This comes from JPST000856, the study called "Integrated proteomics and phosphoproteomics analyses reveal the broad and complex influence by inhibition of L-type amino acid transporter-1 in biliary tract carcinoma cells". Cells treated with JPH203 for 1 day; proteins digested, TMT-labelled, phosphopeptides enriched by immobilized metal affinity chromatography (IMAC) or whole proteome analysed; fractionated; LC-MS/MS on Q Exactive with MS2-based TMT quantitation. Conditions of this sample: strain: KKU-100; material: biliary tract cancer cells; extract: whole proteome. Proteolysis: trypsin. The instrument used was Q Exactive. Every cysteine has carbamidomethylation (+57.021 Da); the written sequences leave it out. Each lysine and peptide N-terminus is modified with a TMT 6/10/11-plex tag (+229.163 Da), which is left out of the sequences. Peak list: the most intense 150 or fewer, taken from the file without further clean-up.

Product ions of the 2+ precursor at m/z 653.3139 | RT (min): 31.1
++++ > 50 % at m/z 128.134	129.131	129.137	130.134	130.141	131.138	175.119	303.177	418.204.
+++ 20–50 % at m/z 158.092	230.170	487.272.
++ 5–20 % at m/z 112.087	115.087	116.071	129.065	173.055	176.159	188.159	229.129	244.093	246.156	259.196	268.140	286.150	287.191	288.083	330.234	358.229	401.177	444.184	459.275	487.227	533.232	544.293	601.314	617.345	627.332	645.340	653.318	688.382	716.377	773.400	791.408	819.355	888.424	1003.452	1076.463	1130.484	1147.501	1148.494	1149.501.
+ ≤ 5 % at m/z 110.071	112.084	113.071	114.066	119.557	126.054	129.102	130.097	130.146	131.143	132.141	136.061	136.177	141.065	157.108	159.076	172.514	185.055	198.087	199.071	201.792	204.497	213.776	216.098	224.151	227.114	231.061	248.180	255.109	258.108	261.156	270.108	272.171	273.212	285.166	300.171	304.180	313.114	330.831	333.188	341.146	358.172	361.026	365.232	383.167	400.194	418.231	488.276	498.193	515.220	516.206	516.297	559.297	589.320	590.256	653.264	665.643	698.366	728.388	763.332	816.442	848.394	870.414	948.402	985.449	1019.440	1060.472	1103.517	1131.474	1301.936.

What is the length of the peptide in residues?
Residues: 12.

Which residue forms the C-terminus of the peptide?
R, that is, arginine.

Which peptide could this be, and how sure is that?
GAEGTAGN(deam)DGAR
Probability correct: 0.99

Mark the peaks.
303.177 = y3, 129.137 = reporter ion, 130.141 = reporter ion, 131.138 = reporter ion, 418.204 = y4, 130.134 = reporter ion, 129.131 = reporter ion, 175.119 = y1, 128.134 = reporter ion, 230.170 = tag ion, 158.092 = y1-NH3, 487.272 = b3, 645.340 = b5, 653.318 = prec^2, 287.191 = b1, 358.229 = b2, 888.424 = b8, 330.234 = a2, 773.400 = b7, 617.345 = a5, 459.275 = a3, 112.087 = immonium R-NH3, 716.377 = b6, 544.293 = b4, 1003.452 = b9, 286.150 = y3-NH3, 401.177 = y4-NH3, 819.355 = y9, 229.129 = y2-NH3, 533.232 = y5, 244.093 = int(AGN(deam)), 173.055 = int(GN(deam)), 688.382 = a6, 129.065 = int(AG), 627.332 = b5-H2O, 288.083 = int(GN(deam)D), 259.196 = a1, 246.156 = y2, 516.206 = y5-NH3, 131.143 = reporter ion, 130.146 = reporter ion, 515.220 = y5-H2O, 1060.472 = b10, 870.414 = b8-H2O, 304.180 = y3 13C, 159.076 = int(GT), 400.194 = y4-H2O, 516.297 = a4, 157.108 = y1-H2O, 1019.440 = y11, 698.366 = b6-H2O, 231.061 = int(N(deam)D), 948.402 = y10, 985.449 = b9-H2O, 590.256 = y6, 258.108 = int(AEG), 132.141 = reporter ion 13C, 285.166 = y3-H2O, 488.276 = b3 13C, 141.065 = int(GT-H2O)

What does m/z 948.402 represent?
m/z 948.402, ion y10, the last 10 residues (EGTAGNDGAR), charge 1+.